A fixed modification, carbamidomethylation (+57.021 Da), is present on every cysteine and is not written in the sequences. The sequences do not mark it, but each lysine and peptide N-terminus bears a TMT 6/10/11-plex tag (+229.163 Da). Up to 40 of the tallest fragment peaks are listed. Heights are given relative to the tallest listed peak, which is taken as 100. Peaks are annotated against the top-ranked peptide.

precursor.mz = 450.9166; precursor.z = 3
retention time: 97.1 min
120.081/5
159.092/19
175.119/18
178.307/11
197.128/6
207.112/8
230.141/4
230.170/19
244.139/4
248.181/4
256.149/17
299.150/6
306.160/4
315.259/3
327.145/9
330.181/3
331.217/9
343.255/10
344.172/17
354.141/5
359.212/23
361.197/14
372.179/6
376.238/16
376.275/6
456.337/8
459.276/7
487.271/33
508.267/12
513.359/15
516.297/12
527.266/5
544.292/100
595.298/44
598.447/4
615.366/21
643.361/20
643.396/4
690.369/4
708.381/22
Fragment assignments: 175.119 = y1 +R, 361.197 = y2 +W, 508.267 = y3 +F, 595.298 = y4 +S, 708.381 = y5 +L, 359.212 = b1 +E, 487.271 = b2 +Q, 544.292 = b3 +G, 643.361 = b4 +V, 344.172 = y2-NH3, 690.369 = y5-H2O, 527.266 = b3-NH3, 331.217 = a1, 459.276 = a2, 516.297 = a3, 615.366 = a4, 120.081 = immonium F, 159.092 = immonium W, 230.170 = cleaved tag
Interpretation: EQGVLSFWR, probability 99%
Calculated monoisotopic mass: 1349.7295 Da
Bonds covered: 8 of 8
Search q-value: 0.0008
Residues whose order the peaks leave open: none

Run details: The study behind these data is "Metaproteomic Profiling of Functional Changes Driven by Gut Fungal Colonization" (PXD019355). Source species: Mus musculus. Sample details: material: jejunal tissue. Enzymatic digestion was performed using trypsin. Mass spectrometer: Orbitrap Fusion Lumos. Fragmentation method: HCD.